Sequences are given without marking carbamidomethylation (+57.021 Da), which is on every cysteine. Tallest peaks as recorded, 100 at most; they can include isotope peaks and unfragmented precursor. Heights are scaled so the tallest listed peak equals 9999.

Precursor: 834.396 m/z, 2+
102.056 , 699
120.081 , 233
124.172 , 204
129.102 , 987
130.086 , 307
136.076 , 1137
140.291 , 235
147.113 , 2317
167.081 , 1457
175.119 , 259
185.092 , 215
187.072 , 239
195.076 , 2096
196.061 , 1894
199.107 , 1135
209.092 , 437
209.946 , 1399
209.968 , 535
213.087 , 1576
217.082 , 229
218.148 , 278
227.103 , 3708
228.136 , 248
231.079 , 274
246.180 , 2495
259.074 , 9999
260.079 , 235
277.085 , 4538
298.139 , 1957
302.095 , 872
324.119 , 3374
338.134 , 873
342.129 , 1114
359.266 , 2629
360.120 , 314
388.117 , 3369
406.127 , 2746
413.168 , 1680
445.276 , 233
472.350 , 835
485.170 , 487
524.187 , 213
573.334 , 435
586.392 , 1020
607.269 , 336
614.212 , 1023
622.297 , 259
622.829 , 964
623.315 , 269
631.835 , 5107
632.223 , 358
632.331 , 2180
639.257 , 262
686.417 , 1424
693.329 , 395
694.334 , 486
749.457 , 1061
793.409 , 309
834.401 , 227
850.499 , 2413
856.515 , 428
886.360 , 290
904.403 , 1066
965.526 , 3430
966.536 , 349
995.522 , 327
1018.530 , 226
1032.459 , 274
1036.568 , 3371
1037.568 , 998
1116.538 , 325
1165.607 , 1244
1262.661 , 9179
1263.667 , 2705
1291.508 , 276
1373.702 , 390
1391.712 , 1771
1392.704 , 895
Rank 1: EM(ox)EPEADTYNIIVK
Match confidence: 99%
Chemical formula: C72H114N16O27S; Theoretical neutral mass: 1666.7760 Da; Matched intensity: 79%; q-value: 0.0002; Measured neutral mass: 1666.777 Da; Stretches of unproven order: E1-M2
Fragment annotation:
- b2-H2O, 259.074
- y11, 1262.661
- y11++, 631.835
- b2, 277.085
- int(EP), 227.103
- y8, 965.526
- y9, 1036.568
- b3-H2O, 388.117
- b3, 406.127
- y11 iso1, 1263.667
- y3, 359.266
- y2, 246.180
- y7, 850.499
- y1, 147.113
- y11++ iso1, 632.331
- int(PEA), 298.139
- y12, 1391.712
- int(PEAD), 413.168
- b2-CH4SO, 213.087
- y10, 1165.607
- imm Y, 136.076
- int(EP-CO), 199.107
- b3-CH4SO, 342.129
- y6, 749.457
- b5-H2O, 614.212
- y5, 586.392
- y9 iso1, 1037.568
- y1-H2O, 129.102
- y11-H2O++, 622.829
- y12 iso1, 1392.704
- y4, 472.350
- a1, 102.056
- b4-H2O, 485.170
- int(EP-H2O), 209.092
- y12-H2O, 1373.702
- b5, 632.223
- y8 iso1, 966.536
- y1-NH3, 130.086
- b11-H2O, 1291.508
- y11-NH3++, 623.315
- b6-CH4SO, 639.257
- int(NI), 228.136
- int(AD), 187.072
- b2-H2O iso1, 260.079
- int(DT), 217.082

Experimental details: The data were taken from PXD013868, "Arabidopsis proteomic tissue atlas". The sample analysed here came from Arabidopsis thaliana. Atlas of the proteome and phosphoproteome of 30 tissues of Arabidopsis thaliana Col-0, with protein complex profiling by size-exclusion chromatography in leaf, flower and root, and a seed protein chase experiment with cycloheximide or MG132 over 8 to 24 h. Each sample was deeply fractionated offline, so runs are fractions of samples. Sample conditions: strain: Columbia-0; genotype: wild type. Protease: trypsin. The peptide ions were fragmented by HCD; the mass spectrometer was Q Exactive HF.